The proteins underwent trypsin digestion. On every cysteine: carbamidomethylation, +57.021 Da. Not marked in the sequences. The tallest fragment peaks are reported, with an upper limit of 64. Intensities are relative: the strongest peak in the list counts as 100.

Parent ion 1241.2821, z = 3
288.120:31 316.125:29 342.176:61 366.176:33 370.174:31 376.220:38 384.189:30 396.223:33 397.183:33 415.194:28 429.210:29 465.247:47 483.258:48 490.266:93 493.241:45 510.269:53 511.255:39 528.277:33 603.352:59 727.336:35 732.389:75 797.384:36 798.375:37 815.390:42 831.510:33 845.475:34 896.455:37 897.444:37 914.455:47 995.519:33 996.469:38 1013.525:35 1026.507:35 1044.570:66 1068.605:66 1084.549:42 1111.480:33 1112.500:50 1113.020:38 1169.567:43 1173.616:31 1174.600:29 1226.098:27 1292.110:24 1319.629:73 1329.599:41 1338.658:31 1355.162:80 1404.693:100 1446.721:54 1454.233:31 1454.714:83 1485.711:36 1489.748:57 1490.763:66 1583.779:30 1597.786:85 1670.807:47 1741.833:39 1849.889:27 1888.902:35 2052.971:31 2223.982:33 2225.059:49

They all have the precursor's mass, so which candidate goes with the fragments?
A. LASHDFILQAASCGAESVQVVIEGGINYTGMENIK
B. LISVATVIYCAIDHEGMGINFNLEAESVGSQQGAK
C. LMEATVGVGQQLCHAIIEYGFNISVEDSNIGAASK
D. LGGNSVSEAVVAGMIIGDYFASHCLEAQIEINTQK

D
Match counts for b and y ions: 0 for A, 1 for B, 3 for C and 27 for D.

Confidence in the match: very high, 99%
Peaks accounted for:
1404.693  y25++
490.266  y4
1597.786  y29++
1355.162  y24++
732.389  y6
1319.629  y23++
1044.570  y9
342.176  b4
603.352  y5
1489.748  y27++
1446.721  y12
510.269  b6-H2O
1112.500  y19++
914.455  b10
1670.807  y14
1084.549  b12
815.390  b9
1741.833  y15
511.255  b6-NH3
376.220  y3
896.455  b10-H2O
798.375  b9-NH3
897.444  b10-NH3
797.384  b9-H2O
727.336  b8-NH3
1013.525  b11
1888.902  y16
1026.507  y17++
845.475  y7
995.519  b11-H2O
528.277  b6
1173.616  y10
288.120  SEA internal
1454.233  y26++
1583.779  y13
316.125  GGNS internal
429.210  b5